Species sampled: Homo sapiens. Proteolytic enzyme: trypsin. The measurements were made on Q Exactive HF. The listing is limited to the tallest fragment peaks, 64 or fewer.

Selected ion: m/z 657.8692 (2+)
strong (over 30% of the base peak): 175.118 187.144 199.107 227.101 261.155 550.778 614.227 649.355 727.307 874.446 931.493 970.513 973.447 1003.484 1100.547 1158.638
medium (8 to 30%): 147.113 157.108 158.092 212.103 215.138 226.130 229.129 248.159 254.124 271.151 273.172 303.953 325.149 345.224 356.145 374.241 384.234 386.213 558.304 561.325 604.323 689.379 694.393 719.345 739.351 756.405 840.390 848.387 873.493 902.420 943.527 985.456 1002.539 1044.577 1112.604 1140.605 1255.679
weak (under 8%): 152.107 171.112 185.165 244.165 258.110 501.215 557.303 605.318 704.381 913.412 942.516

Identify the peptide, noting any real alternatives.
RNLPVNFEVAR (firm)

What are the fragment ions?
| m/z | ion |
|---|---|
| 175.118 | y1 |
| 345.224 | y3 |
| 931.493 | y8 |
| 1044.577 | y9 |
| 1158.638 | y10 |
| 271.151 | b2 |
| 384.234 | b3 |
| 694.393 | b6 |
| 970.513 | b8 |
| 1140.605 | b10 |
| 157.108 | y1-H2O |
| 158.092 | y1-NH3 |
| 229.129 | y2-NH3 |
| 254.124 | b2-NH3 |
| 942.516 | a8 |
| 649.355 | parent-NH3^2 |
| 943.527 | a8 13C |